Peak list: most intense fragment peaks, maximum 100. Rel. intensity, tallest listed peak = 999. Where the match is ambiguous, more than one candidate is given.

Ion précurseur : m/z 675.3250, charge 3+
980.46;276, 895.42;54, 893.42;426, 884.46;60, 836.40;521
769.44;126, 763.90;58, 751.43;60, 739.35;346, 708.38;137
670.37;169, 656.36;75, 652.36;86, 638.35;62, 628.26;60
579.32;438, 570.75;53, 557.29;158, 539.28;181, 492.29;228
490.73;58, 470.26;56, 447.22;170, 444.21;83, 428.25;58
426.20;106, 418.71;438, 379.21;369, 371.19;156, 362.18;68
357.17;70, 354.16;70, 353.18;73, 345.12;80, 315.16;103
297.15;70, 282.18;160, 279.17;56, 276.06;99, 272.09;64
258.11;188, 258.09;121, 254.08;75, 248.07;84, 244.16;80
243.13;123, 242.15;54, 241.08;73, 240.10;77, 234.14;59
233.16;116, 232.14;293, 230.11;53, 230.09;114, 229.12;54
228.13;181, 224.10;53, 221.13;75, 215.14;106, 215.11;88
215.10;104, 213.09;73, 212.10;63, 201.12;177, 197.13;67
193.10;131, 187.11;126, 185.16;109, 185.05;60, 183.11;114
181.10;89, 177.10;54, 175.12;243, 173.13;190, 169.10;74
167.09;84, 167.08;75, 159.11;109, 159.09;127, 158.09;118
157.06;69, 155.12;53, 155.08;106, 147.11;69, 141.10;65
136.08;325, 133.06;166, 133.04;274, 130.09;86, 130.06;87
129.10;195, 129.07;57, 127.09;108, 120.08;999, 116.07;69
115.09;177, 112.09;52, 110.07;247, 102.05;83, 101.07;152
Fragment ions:
mz,ion
101.07,imm(Q)
102.05,imm(E)
112.09,imm(R-NH3)
120.08,imm(F)
127.09,int(GP-CO)
133.04,imm(C(cam))
155.08,int(GP)
158.09,y1-NH3
159.11,int(SV-CO)
169.10,int(SV-H2O)
173.13,a2
175.12,y1
183.11,b2-H2O
187.11,int(SV)
201.12,b2
215.10,int(VD)
215.11,y2-NH3
215.14,int(EL-CO)
228.13,int(VQ)
230.09,int(PC[Carbamidomethyl]-CO)
230.11,int(QE-CO)
232.14,y2
240.10,int(QE-H2O)
243.13,int(EL)
248.07,int(C[Carbamidomethyl]S)
258.09,int(PC[Carbamidomethyl])
258.11,int(QE)
276.06,int(DC[Carbamidomethyl])
282.18,b3-H2O
297.15,int(SVQ-H2O)
315.16,int(SVQ)
345.12,int(PC[Carbamidomethyl]S)
353.18,int(QEL-H2O)
357.17,int(VQE)
362.18,y3-NH3
371.19,int(QEL)
379.21,y3
418.71,y7++
428.25,b4
444.21,int(SVQE)
447.22,y8++
470.26,int(VQEL)
490.73,y9++
492.29,y4
539.28,b5-H2O
557.29,b5
570.75,y10++
579.32,y5
628.26,y11++
652.36,b6-H2O
670.37,b6
739.35,y6
751.43,b7-H2O
769.44,b7
836.40,y7
884.46,b8
893.42,y8
980.46,y9
Call: LSVQELVDC[Carbamidomethyl]SGPC[Carbamidomethyl]SLFGR (confidence 0.99)
PTMs: carbamidomethylation on C9 and carbamidomethylation on C13
Theoretical neutral mass: 2022.9503 Da
Cleavages seen: 15 of 17
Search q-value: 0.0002
Residues the ladder does not order: L1-S2, V3-Q4

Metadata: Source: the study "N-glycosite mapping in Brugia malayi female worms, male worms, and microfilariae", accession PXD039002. The sample material stems from Brugia malayi. Conditions of this sample: material: microfilariae; time: microfilariae; treatment: PNGase F deglycosylation in 18O water; extract: total tryptic peptides (no enrichment). The enzyme used for digestion was trypsin. MS/MS on Q Exactive, fragmentation by HCD.